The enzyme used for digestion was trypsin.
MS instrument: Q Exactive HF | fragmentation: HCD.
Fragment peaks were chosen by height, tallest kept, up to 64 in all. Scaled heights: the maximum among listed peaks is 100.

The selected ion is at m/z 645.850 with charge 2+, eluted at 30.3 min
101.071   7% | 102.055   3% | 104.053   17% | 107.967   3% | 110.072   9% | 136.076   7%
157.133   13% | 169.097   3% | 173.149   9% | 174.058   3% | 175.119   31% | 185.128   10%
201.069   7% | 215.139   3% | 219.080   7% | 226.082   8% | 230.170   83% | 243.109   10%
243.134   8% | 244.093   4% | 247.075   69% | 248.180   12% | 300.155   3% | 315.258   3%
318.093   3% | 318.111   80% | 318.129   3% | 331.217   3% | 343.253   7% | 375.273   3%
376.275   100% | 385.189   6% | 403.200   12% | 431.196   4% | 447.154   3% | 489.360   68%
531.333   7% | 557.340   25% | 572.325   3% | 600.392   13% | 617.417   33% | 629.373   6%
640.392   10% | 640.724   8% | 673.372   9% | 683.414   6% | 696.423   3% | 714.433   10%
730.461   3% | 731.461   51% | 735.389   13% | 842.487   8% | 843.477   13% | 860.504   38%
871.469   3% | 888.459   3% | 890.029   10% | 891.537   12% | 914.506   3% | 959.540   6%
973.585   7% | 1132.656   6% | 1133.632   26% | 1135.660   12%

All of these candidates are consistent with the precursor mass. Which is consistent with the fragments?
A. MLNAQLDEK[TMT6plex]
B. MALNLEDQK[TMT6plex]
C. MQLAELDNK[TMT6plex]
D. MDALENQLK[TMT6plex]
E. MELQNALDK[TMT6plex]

Answer: D, MDALENQLK[TMT6plex]. Count of matched b and y ions: 1 for A, 1 for B, 1 for C, 9 for D and 1 for E.

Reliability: 0.99
Matched peaks: 376.275 is y1+, 230.170 is tag ion, 318.111 is b3+, 247.075 is b2+, 489.360 is y2+, 731.461 is y4+, 860.504 is y5+, 617.417 is y3+, 104.053 is immonium M, 600.392 is y3-NH3+, 157.133 is int. AL-CO, 843.477 is y5-NH3+, 403.200 is a4+, 243.109 is int. NQ, 185.128 is int. AL, 714.433 is y4-NH3+, 243.134 is int. LE, 842.487 is y5-H2O+, 226.082 is int. EN-H2O, 973.585 is y6+, 219.080 is a2+, 101.071 is immonium Q, 431.196 is b4+, 244.093 is int. EN, 300.155 is int. DAL, 102.055 is immonium E, 215.139 is int. LE-CO